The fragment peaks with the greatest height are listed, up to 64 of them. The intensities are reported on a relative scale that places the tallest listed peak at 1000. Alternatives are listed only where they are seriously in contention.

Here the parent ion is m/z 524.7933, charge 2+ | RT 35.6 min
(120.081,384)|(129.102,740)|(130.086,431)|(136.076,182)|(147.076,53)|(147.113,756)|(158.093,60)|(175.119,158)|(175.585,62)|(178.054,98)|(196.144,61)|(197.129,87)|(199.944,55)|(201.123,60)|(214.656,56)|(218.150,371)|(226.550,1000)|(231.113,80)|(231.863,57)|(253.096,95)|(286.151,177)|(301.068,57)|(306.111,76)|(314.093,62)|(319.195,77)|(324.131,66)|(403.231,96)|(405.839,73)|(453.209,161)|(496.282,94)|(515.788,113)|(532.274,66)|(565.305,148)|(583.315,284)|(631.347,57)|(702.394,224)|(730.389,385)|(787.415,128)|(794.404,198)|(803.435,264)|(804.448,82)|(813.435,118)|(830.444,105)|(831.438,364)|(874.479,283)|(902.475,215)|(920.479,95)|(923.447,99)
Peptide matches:
  [Acetyl]-SRPLSFTAK - highly likely
  [Acetyl]-SRPISFTAK - less likely
Share of listed intensity explained: 57%; Cleavages seen: 5 of 8; Neutral mass: 1047.572 Da; Order not shown by the fragments: S1-R2, P3-S5
Labelled peaks (top candidate):
  120.081 immonium F
  129.102 y1-H2O
  130.086 y1-NH3
  147.113 y1
  201.123 y2-NH3
  218.150 y2
  286.151 b2
  319.195 y3
  515.788 parent-H2O++
  565.305 b5-H2O
  583.315 b5
  702.394 a6
  730.389 b6
  813.435 b7-H2O
  831.438 b7
  874.479 a8
  902.475 b8

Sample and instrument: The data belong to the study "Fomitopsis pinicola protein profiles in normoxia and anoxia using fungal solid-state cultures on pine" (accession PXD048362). Biological source: Fomitopsis pinicola. The proteins underwent trypsin digestion. Instrument | Orbitrap Exploris 480.